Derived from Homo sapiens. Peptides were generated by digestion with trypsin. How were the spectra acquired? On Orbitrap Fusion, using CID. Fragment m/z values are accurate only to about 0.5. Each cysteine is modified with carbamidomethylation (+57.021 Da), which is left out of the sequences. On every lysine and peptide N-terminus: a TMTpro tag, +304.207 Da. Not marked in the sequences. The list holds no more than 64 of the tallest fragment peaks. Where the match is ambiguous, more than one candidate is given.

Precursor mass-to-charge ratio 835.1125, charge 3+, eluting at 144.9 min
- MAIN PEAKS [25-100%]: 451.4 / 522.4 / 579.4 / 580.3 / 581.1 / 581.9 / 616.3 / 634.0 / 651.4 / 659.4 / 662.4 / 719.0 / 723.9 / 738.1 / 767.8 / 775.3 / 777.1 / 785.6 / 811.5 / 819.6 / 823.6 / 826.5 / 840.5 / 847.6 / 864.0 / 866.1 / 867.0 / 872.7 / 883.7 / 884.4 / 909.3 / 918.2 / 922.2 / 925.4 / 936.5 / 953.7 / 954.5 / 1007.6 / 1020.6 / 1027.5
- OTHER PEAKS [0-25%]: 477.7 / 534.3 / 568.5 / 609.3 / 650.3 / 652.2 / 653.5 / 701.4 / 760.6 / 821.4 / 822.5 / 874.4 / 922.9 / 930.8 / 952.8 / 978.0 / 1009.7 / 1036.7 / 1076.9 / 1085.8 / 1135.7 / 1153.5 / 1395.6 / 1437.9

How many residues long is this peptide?
It has 18 residues.

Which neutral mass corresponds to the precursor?
2502.316 Da, calculated as (m/z − 1.00728) × 3.

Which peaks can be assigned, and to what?
451.4  y1
534.3  y7^2
580.3  y2
634.0  b9^2
651.4  y3
653.5  b10-18^2
662.4  b10^2
719.0  b11^2
819.6  y13^2
883.7  b14^2
918.2  b15-18^2
953.7  b16-18^2 or b6
1153.5  b8

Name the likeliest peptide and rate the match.
MEEDGSTVLGLLESSAEK - firm

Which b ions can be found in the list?
b8, b9, b10, b11 and b14.

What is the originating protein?
Transforming acidic coiled-coil-containing protein 1 (TACC1, O75410), residues 563 to 580.

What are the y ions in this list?
y1, y2, y3, y7 and y13.